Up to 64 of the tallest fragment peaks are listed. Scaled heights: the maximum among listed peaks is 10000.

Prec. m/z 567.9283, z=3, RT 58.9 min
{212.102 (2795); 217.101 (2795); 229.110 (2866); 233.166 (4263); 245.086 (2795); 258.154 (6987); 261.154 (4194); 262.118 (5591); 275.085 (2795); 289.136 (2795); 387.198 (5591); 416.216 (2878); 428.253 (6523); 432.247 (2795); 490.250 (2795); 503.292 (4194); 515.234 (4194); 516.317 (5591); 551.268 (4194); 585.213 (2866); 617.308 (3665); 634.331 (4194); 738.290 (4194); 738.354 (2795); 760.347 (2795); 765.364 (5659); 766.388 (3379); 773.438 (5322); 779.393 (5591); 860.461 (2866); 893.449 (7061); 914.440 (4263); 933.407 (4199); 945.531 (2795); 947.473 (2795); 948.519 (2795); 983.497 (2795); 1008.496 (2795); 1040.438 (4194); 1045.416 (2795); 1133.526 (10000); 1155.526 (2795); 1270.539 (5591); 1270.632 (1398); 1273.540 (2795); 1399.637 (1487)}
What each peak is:
503.292,y4
634.331,y5 +M
765.364,y6 +M
1155.526,y9 +FDQ
262.118,b2 +FN
617.308,y5-NH3
Top hit: FNAVDFDQMMAEKR 0.99
Modifications: none
Molecular formula: C73H112N20O23S2
Mass error: -1.2 ppm
Bonds covered: 5 of 13
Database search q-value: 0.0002
Neutral mass: 1700.763 Da
Order not shown by the fragments: F1-N2, A3-D5, F6-Q8, A11-R14

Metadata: The sample is from Oncorhynchus mykiss. Rainbow trout were bath-exposed to Yersinia ruckeri biotype 1 (CSF007-82) or biotype 2 (A7959-11), or mock-exposed to sterile broth, and the posterior intestinal mucosa was sampled to profile proteome changes. Pools of three fish form three biological replicates per group; these runs are the information-dependent acquisition runs at 3 days post exposure. Experimental condition: material: posterior intestinal mucosa; treatment: Yersinia ruckeri biotype 2 (A7959-11) bath exposure; time: 3 days post exposure; extract: FASP tryptic digest. For digestion, trypsin was used. Spectra were acquired on TripleTOF 5600.